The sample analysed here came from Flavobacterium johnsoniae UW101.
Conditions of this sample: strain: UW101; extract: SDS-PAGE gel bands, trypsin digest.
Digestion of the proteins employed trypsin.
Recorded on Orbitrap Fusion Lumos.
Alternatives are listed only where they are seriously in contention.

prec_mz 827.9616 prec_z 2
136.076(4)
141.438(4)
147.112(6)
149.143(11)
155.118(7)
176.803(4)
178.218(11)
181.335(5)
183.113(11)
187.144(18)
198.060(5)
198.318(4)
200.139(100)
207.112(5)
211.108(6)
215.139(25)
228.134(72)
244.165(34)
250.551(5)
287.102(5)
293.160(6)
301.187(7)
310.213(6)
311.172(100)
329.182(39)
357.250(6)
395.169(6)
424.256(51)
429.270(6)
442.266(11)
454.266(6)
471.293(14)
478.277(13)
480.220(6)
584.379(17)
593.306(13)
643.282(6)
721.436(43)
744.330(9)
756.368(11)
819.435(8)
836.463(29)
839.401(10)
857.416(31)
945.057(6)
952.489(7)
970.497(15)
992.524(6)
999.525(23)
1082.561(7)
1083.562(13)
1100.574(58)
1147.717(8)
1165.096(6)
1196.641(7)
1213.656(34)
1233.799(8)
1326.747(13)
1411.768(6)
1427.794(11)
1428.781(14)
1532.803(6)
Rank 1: NITLITYN(deam)HLNLPK (prob. 99%)
Mods: deamidation on N8
Formula: C76H123N19O22
Theoretical neutral mass: 1653.9090 Da
Precursor error: -0.2 ppm
Precursor neutral mass: 1653.909 Da
Residues whose order the peaks leave open: N1-I2
Assignments:
Y immonium 136.076
y1 147.112
int(IT-CO) 187.144
a2 200.139
b2-NH3 211.108
int(IT) 215.139
b2 228.134
y2 244.165
a3 301.187
b3-H2O 311.172
b3 329.182
y3 357.250
b4-H2O 424.256
int(TLIT) 429.270
b4 442.266
y4-NH3 454.266
y4 471.293
int(HLNL) 478.277
int(N(deam)HLN) 480.220
y5 584.379
y6 721.436
y7 836.463
y8 999.525
y9-H2O 1082.561
y9 1100.574
y10-NH3 1196.641
y10 1213.656
y11 1326.747
b12 1411.768
y12 1427.794